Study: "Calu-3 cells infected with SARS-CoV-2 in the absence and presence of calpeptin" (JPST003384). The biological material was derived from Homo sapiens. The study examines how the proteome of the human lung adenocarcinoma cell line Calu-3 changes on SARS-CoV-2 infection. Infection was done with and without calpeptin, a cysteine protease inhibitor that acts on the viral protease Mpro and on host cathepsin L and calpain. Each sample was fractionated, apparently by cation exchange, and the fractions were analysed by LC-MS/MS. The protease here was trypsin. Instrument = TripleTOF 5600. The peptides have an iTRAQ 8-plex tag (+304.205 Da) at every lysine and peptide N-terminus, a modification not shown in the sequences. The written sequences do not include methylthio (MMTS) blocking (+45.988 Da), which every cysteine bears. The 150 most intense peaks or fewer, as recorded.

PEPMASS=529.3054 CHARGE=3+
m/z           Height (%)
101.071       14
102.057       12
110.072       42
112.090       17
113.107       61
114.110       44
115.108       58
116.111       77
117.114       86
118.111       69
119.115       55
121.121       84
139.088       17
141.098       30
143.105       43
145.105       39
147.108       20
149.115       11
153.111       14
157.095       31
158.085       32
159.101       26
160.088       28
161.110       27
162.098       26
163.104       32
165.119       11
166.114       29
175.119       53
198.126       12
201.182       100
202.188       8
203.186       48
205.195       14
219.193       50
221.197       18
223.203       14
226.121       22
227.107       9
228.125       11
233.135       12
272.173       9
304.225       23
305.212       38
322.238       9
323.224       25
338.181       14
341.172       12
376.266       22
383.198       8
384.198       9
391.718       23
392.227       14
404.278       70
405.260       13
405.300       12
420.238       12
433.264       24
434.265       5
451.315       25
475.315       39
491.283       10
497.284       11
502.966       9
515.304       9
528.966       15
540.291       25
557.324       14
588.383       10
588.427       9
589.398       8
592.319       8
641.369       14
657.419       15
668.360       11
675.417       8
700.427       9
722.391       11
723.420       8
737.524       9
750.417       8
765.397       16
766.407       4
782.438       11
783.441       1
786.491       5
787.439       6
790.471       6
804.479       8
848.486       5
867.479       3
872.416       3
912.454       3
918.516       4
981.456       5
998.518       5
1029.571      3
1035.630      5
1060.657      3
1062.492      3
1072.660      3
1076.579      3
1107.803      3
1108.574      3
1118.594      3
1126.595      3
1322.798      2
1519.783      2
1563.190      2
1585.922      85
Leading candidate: VALSEPQPERR
Estimated probability: 99%
Not ruled out: nothing close
Mods: only the fixed ones; Molecular formula: C61[13C]7H116N21[15N]O21; Monoisotopic mass: 1584.8891 Da; Matched intensity: 41%; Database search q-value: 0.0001; Source protein: Serrate RNA effector molecule homolog (SRRT, Q9BXP5); Position in protein: 450-460; Protein's organism: Homo sapiens; Order not fixed by the main ion series: S4-E5, P6-Q7, P8-E9
Labelled peaks: 101.071 is imm(Q), 113.107 is reporter ion, 114.110 is reporter ion, 115.108 is reporter ion, 116.111 is reporter ion, 117.114 is reporter ion, 118.111 is reporter ion, 119.115 is reporter ion, 121.121 is reporter ion, 166.114 is y2^2, 175.119 is y1, 305.212 is cleaved tag, 383.198 is y6-NH3^2, 391.718 is y6^2, 404.278 is b1, 475.315 is b2, 540.291 is y4-NH3, 557.324 is y4, 657.419 is b4-H2O, 668.360 is y5-NH3, 765.397 is y6-NH3, 766.407 is y6-NH3 M+1, 782.438 is y6, 783.441 is y6 M+1, 804.479 is b5, 981.456 is y8-NH3, 998.518 is y8, 1029.571 is b7